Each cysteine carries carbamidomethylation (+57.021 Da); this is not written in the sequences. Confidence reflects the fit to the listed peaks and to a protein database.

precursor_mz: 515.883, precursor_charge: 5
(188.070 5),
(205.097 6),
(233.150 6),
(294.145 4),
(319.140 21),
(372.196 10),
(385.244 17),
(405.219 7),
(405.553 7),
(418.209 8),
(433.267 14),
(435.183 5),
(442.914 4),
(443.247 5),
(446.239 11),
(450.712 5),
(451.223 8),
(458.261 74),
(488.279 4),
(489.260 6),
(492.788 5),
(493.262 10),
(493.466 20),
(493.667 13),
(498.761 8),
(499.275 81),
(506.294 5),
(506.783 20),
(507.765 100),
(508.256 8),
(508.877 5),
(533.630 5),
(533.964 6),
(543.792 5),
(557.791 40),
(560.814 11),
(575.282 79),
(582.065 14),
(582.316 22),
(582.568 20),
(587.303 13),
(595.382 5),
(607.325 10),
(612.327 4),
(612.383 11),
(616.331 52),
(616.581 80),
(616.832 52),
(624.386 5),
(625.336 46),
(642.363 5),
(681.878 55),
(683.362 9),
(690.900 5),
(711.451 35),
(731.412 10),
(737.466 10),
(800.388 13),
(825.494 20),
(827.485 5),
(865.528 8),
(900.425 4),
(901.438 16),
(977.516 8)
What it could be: {"IHRDENLVHVLETQRAAGRTLF": 0.90}
Chemical formula: C112H183N37O33 | Monoisotopic mass: 2574.3779 Da | Share of listed intensity explained: 29% | Bonds covered: 6 of 21 | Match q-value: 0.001 | Protein match: 5'-nucleotidase (CHLRE_10g456900v5, A0A2K3DBK2) | Protein positions: 351-372 | Protein's organism: Chlamydomonas reinhardtii | Neutral mass: 2574.379 Da | Residues whose order the peaks leave open: I1-E5, N6-V8, T13-F22
Ion assignments: y12++ (681.878); y11-H2O++ isotope (616.832); y11-H2O++ (616.331); y11++ (625.336); b9++ (557.791); y10++ (560.814); b10++ (607.325); b9+++ (372.196); y13++ (731.412); b8 (977.516); b10+++ isotope (405.553); b10+++ (405.219); y14+++ isotope (533.964); b8++ (489.260); internal-VLET (443.247); y14+++ (533.630); y17+++ (642.363); b11+++ (442.914)

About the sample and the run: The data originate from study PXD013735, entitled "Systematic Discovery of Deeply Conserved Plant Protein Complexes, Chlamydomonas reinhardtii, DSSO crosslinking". This one is from Chlamydomonas reinhardtii. Conditions of this sample: run type: fraction series; strain: UTEX 90; material: whole-cell native extract; treatment: DSSO crosslinking (0.5 mM, 1 hour); extract: size exclusion chromatography fraction of native extract; fraction: SEC fraction 14. Digestion was done with chymotrypsin. Instrument: Orbitrap Fusion Lumos, CID.